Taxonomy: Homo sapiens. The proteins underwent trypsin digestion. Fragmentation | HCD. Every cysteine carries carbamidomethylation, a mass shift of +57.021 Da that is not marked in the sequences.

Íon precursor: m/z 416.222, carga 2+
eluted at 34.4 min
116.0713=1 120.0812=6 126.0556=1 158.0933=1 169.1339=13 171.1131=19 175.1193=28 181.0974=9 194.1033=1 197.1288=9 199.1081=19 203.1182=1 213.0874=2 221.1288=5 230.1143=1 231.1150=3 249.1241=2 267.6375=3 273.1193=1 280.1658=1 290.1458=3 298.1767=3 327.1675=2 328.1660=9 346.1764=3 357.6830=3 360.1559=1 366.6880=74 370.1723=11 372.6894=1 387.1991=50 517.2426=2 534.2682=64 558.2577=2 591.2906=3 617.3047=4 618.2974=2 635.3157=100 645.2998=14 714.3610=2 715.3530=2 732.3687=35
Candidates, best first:
- VPTFPDR, probability 99%
Modified residues: none; Elemental formula: C38H58N10O11; Theoretical neutral mass: 830.4287 Da; Matched intensity: 94%; Bonds covered: 6 of 6; Precursor neutral mass: 830.429 Da
Assigned peaks: 120.0812: imm(F), 158.0933: y(1)-NH3, 169.1339: a(2), 171.1131: internal-PT-CO, 175.1193: y(1), 181.0974: internal-PT-H2O, 197.1288: b(2), 199.1081: internal-PT, 213.0874: internal-PD, 221.1288: internal-TF-CO, 231.1150: internal-TF-H2O, 249.1241: internal-TF, 267.6375: y(4)²⁺, 273.1193: y(2)-NH3, 280.1658: b(3)-H2O, 290.1458: y(2), 298.1767: b(3), 328.1660: internal-PTF-H2O, 346.1764: internal-PTF, 357.6830: y(6)-H2O²⁺, 360.1559: internal-FPD, 366.6880: y(6)²⁺, 370.1723: y(3)-NH3, 387.1991: y(3), 517.2426: y(4)-NH3, 534.2682: y(4), 558.2577: internal-PTFPD, 617.3047: y(5)-H2O, 635.3157: y(5), 714.3610: y(6)-H2O, 732.3687: y(6)